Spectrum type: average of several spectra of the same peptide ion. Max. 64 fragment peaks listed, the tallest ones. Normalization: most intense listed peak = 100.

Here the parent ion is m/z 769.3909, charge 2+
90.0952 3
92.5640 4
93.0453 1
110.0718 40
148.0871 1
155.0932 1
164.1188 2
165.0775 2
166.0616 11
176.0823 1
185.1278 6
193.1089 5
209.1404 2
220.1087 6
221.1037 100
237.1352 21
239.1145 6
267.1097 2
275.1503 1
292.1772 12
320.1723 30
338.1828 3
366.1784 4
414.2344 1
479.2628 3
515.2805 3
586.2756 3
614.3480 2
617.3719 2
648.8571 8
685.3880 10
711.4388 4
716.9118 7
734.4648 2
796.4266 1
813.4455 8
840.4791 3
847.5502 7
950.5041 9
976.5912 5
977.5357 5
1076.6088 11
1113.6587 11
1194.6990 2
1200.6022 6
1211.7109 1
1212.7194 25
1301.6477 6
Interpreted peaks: imm. H = 110.0718; b3-H2O = 320.1723; b2 = 237.1352; y7 = 685.3880; y9 = 950.5041; y8 = 813.4455; y11 = 1200.6022; y12 = 1301.6477; y1 = 185.1278; b3 = 338.1828; y5 = 515.2805; a2 = 209.1404; y6 = 614.3480; y8-NH3 = 796.4266; y4 = 414.2344
Best candidate: VHTSYHQAVTATGR(+10.01) - 99%
Formula: C59[13C]6H102N18[15N]4O21
Calculated mass: 1536.7673 Da
Intensity explained: 36%
From protein: DNA polymerase I (polA, P00582)
Order not fixed by the main ion series: V1-H2, S4-Y5, A11-G13

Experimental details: The specimen is from Escherichia coli. MS/MS fragmentation: HCD.